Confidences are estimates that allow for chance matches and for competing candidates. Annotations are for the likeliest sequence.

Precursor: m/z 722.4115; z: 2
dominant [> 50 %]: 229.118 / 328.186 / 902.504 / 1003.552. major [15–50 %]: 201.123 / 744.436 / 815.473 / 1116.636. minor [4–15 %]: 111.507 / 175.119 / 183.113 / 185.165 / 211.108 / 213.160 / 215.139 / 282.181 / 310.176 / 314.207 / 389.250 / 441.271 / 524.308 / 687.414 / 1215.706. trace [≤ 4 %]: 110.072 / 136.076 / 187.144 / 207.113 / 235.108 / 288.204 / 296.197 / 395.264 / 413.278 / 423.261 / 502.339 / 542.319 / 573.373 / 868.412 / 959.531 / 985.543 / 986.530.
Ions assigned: y1 at 175.119, y2 at 288.204, y3 at 389.250, y4 at 502.339, y5 at 573.373, y6 at 687.414, y7 at 744.436, y8 at 815.473, y9 at 902.504, y10 at 1003.552, y11 at 1116.636, y12 at 1215.706, b2 at 229.118, b3 at 328.186, b4 at 441.271, b5 at 542.319, y10-H2O at 985.543, y10-NH3 at 986.530, b2-H2O at 211.108, b3-H2O at 310.176, b4-H2O at 423.261, b5-H2O at 524.308, a2 at 201.123, a4 at 413.278, internal VI-CO at 185.165, internal IT-CO at 187.144, internal VI at 213.160, internal IT at 215.139, internal VIT-H2O at 296.197, internal VIT at 314.207
Assignment: EVVITSAGNAITLR
Confidence: 0.99
Runners-up: none
Modified residues: none | Chemical formula: C62H110N18O21 | Precursor error: -0.6 ppm | Bonds covered: 12 of 13 | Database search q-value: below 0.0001 | Species: Paracoccus denitrificans | Precursor neutral mass: 1442.808 Da

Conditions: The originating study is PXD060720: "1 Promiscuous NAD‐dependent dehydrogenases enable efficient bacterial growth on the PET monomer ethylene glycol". Species: Paracoccus denitrificans SD1. The sample: material: cells. Proteins were digested with trypsin. The instrument in this experiment was Orbitrap Exploris 480; ions were fragmented by HCD.